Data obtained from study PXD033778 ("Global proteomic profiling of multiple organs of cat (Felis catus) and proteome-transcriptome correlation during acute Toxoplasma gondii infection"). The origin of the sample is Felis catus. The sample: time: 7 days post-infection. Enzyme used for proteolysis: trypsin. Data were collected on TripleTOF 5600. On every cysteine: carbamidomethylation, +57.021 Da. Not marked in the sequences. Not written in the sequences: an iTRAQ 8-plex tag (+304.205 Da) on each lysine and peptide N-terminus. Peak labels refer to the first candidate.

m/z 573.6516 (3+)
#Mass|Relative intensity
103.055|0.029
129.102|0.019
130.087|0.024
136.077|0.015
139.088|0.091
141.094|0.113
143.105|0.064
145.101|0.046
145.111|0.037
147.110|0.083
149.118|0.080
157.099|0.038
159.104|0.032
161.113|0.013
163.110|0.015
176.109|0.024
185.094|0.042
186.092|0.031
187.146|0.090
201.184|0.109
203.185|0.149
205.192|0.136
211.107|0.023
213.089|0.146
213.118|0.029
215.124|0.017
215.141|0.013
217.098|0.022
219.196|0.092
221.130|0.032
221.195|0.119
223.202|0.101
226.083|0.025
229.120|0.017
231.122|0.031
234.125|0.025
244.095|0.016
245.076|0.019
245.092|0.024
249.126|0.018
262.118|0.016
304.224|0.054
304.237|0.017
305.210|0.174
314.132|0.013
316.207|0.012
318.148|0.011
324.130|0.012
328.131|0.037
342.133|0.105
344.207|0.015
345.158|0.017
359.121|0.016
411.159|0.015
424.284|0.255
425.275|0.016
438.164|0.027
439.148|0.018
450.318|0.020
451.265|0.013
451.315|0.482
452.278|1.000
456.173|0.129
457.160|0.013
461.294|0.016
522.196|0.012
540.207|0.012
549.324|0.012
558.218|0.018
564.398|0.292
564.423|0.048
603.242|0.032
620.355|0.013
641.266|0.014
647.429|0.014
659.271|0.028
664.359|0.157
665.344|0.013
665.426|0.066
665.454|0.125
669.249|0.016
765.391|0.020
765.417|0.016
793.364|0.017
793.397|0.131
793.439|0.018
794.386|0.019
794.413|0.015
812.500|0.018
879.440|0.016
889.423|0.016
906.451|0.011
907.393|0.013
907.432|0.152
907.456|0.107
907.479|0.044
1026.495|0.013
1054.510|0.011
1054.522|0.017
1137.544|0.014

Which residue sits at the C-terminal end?
Lysine, symbol K.

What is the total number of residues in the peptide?
9 amino acid residues.

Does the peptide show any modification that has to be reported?
None to report.

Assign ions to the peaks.
451.315 is y1 +K, 564.398 is y2 +L, 665.454 is y3 +T, 452.278 is b1 +F, 549.324 is b2 +P, 664.359 is b3 +D, 793.397 is b4 +E, 907.432 is b5 +N, 1054.510 is b6 +F, 647.429 is y3-H2O, 889.423 is b5-H2O, 1137.544 is b7-H2O, 424.284 is a1, 234.125 is int NF-CO, 245.076 is int DE, 262.118 is int NF, 359.121 is int DEN, 456.173 is int PDEN, 305.210 is cleaved tag

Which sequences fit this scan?
FPDENFTLK (99%)

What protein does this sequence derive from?
Peptidyl-prolyl cis-trans isomerase (PPIF, A0ABI7Z3F0), residues 122 to 130.

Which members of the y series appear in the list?
y1, y2 and y3.